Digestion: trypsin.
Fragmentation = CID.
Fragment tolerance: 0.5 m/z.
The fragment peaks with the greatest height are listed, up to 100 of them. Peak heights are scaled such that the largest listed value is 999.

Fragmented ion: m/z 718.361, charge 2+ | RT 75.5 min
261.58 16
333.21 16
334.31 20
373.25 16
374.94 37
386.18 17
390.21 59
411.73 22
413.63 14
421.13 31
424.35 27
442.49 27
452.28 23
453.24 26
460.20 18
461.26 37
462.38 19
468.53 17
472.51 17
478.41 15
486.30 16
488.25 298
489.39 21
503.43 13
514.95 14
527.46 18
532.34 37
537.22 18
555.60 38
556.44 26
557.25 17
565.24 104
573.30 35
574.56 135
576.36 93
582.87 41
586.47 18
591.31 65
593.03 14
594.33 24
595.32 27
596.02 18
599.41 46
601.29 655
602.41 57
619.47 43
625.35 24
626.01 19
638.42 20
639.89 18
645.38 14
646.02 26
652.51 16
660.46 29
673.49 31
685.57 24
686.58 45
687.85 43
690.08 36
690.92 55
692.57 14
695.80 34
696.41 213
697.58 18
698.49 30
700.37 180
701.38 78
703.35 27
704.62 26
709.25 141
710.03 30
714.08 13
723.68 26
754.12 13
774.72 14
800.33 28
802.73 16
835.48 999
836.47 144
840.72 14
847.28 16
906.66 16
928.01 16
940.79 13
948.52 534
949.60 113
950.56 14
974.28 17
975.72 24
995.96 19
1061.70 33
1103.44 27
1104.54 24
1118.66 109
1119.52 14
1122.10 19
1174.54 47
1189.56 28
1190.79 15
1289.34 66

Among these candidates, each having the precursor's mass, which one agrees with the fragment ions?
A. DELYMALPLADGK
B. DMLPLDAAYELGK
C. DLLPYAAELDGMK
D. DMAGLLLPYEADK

Answer: D
Looking at matched b and y ions, we get 8 for A, 6 for B, 5 for C and 18 for D.

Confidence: near certain, 99%
Ions assigned: 488.25 b5, 489.39 b5 M+1, 573.30 a6, 595.32 y11++, 601.29 b6, 602.41 b6 M+1, 625.35 y5, 696.41 b7-H2O, 697.58 b7-H2O M+1, 709.25 precursor-H2O++, 835.48 y7, 836.47 y7 M+1, 948.52 y8, 949.60 y8 M+1, 1061.70 y9, 1103.44 b10, 1104.54 b10 M+1, 1118.66 y10, 1119.52 y10 M+1, 1174.54 b11, 1189.56 y11